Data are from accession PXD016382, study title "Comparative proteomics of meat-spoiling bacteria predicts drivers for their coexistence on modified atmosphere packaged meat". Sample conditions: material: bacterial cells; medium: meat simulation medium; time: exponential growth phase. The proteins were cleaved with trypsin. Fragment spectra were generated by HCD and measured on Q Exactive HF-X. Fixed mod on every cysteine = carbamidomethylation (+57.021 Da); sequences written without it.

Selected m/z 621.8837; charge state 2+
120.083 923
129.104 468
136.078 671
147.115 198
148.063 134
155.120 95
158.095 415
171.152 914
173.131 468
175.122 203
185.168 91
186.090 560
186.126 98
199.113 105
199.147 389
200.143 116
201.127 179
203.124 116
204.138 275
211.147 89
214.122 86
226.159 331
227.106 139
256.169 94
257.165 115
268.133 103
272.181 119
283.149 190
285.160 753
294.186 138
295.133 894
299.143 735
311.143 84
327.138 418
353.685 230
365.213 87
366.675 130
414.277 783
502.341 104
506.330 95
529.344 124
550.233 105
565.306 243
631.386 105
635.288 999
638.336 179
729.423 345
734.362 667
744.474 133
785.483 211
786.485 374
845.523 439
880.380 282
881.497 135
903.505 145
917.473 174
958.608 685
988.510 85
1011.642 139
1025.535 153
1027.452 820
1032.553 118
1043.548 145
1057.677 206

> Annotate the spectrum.
147.115 (y(1) +K) | 502.341 (y(5)) | 631.386 (y(6) +E) | 744.474 (y(7) +L) | 845.523 (y(8) +T) | 958.608 (y(9) +L) | 1057.677 (y(10) +V) | 529.344 (y(10)^2+) | 186.090 (b(2) +NA) | 285.160 (b(3) +V) | 129.104 (y(1)-H2O) | 268.133 (b(3)-NH3) | 158.095 (a(2)) | 257.165 (a(3))

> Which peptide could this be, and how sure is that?
NAVLTLELGGKK (0.98)

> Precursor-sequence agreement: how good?
m/z (calc) = 621.8744; error = +14.9 ppm.

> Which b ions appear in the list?
b2 and b3.

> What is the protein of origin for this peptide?
Large ribosomal subunit protein bL25 (ctc, A0A1D2L6R4, Brochothrix thermosphacta), residues 58 to 69.

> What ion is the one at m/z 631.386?
The ion y(6) gives the peak at m/z 631.386; it corresponds to the last 6 residues (ELGGKK), charge 1+.